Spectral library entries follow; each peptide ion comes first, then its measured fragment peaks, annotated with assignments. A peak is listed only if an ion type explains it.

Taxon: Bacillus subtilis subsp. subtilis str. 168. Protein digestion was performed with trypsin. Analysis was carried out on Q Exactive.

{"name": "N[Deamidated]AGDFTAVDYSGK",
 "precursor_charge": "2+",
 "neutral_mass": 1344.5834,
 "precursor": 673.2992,
 "x": [120.08, 136.08, 147.11, 159.08, 187.07, 286.14, 291.17, 359.12, 454.23, 569.26, 739.37, 840.42, 987.49, 1159.54],
 "abundance": [40, 19, 18, 96, 53, 100, 26, 42, 24, 28, 41, 60, 36, 33],
 "ion": ["F immonium", "Y immonium", "y1+", "a2+", "b2+", "internal AVD", "y3+", "b4+", "y4+", "y5+", "y7+", "y8+", "y9+", "y11+"]}
Estimated confidence: very high

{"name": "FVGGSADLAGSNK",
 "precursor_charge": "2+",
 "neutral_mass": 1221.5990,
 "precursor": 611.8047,
 "x": [120.08, 129.10, 130.09, 147.11, 219.15, 247.15, 261.16, 405.21, 476.25, 589.33, 919.46, 958.47, 976.48, 1075.54],
 "abundance": [98, 32, 17, 29, 100, 17, 3, 14, 12, 5, 4, 5, 68, 6],
 "ion": ["F immonium", "y1-H2O+", "y1-NH3+", "y1+", "a2+", "b2+", "y2+", "y4+", "y5+", "y6+", "y10+", "y11-H2O+", "y11+", "y12+"]}
Estimated confidence: very high

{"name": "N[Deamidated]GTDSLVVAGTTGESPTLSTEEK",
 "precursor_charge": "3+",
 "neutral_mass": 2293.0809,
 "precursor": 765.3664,
 "x": [102.06, 129.10, 141.07, 147.11, 157.10, 159.08, 171.11, 173.06, 185.09, 187.07, 201.12, 217.08, 256.09, 258.14, 274.10, 276.16, 389.13, 452.73, 458.15, 506.25, 571.24, 589.25, 593.28, 670.30, 688.31, 706.36, 787.38, 807.40, 904.46, 991.50, 1120.54, 1177.56],
 "abundance": [10, 12, 10, 10, 11, 19, 10, 8, 13, 17, 7, 11, 12, 8, 20, 13, 19, 9, 7, 15, 25, 14, 43, 16, 25, 18, 19, 17, 100, 51, 10, 42],
 "ion": ["E immonium", "y1-H2O+", "internal GT-H2O", "y1+", "internal SP-CO", "internal GT", "internal VA", "b2+", "internal SP", "internal GE", "internal SL", "internal TD", "b3-H2O+", "y2-H2O+", "b3+", "y2+", "b4+", "y8++", "b5-H2O+", "y4+", "b6-H2O+", "b6+", "y5+", "b7-H2O+", "b7+", "y6+", "b8+", "y7+", "y8+", "y9+", "y10+", "y11+"]}
Estimated confidence: very high

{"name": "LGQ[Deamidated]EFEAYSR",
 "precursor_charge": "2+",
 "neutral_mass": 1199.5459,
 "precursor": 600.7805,
 "x": [102.06, 120.08, 143.12, 159.08, 171.11, 175.12, 187.07, 241.08, 245.12, 249.12, 259.09, 262.15, 272.16, 277.12, 298.10, 300.16, 316.11, 401.20, 408.19, 425.22, 429.20, 496.25, 607.28, 625.30, 772.37, 883.40, 901.41, 1030.45, 1069.47, 1087.47],
 "abundance": [28, 21, 15, 9, 63, 14, 29, 11, 6, 4, 16, 18, 6, 14, 3, 30, 20, 5, 4, 29, 8, 68, 6, 64, 96, 10, 67, 23, 6, 100],
 "ion": ["E immonium", "F immonium", "a2+", "internal GQ[Deamidated]-CO", "b2+", "y1+", "internal GQ[Deamidated]", "internal Q[Deamidated]E-H2O", "y2-NH3+", "internal EF-CO", "internal Q[Deamidated]E", "y2+", "a3+", "internal EF", "internal GQ[Deamidated]E-H2O", "b3+", "internal GQ[Deamidated]E", "a4+", "y3-NH3+", "y3+", "b4+", "y4+", "y5-H2O+", "y5+", "y6+", "y7-H2O+", "y7+", "y8+", "y9-H2O+", "y9+"]}
Estimated confidence: very high

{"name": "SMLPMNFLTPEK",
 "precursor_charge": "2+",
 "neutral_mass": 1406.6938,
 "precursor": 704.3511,
 "x": [102.06, 120.08, 129.10, 147.11, 191.09, 201.11, 219.08, 229.10, 343.14, 373.21, 474.25, 481.74, 490.21, 587.33, 595.32, 848.45, 979.50, 1076.55, 1189.61],
 "abundance": [6, 94, 9, 8, 66, 17, 100, 7, 7, 31, 17, 7, 6, 5, 6, 13, 11, 49, 6],
 "ion": ["E immonium", "F immonium", "y1-H2O+", "y1+", "a2+", "internal PM-CO", "b2+", "internal PM", "internal PMN", "y3+", "y4+", "y8-NH3++", "internal PMNF", "y5+", "y10++", "y7+", "y8+", "y9+", "y10+"]}
Estimated confidence: very high